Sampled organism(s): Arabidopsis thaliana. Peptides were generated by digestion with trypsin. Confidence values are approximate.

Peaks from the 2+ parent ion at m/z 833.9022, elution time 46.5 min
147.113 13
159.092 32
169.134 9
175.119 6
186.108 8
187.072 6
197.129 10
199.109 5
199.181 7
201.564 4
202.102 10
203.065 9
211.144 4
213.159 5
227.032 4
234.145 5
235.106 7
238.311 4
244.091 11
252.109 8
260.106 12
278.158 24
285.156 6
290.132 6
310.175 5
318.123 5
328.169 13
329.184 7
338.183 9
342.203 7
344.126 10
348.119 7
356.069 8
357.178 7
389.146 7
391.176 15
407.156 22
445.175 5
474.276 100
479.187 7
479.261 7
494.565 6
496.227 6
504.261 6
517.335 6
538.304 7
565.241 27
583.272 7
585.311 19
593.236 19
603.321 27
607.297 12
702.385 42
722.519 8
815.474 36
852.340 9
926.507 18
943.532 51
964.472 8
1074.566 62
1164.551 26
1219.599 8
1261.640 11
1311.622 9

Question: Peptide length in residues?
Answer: Residues: 14.

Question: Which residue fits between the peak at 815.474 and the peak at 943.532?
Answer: The residue matching the gap of 128.058 is glutamine (Q), residue mass 128.059.

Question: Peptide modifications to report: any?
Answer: No, none.

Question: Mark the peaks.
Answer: 147.113 = y1, 278.158 = y2, 474.276 = y4, 603.321 = y5, 702.385 = y6, 815.474 = y7, 943.532 = y8, 1074.566 = y9, 203.065 = b2, 407.156 = b4, 593.236 = b5, 852.340 = b7, 585.311 = y5-H2O, 926.507 = y8-NH3, 389.146 = b4-H2O, 565.241 = a5, 169.134 = PV-CO internal, 197.129 = PV internal, 213.159 = IV internal, 260.106 = MQ internal, 328.169 = PVM internal, 342.203 = IVE internal, 391.176 = FGW internal, 159.092 = imm(W)

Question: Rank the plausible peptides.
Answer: SDFGWMQIVEPVMK
Probability correct: 0.99

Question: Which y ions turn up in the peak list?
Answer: y1, y2, y4, y5, y6, y7, y8 and y9.

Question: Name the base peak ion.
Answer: The peak at m/z 474.276 is assigned to y4, which represents the last 4 residues (PVMK), charge 1+.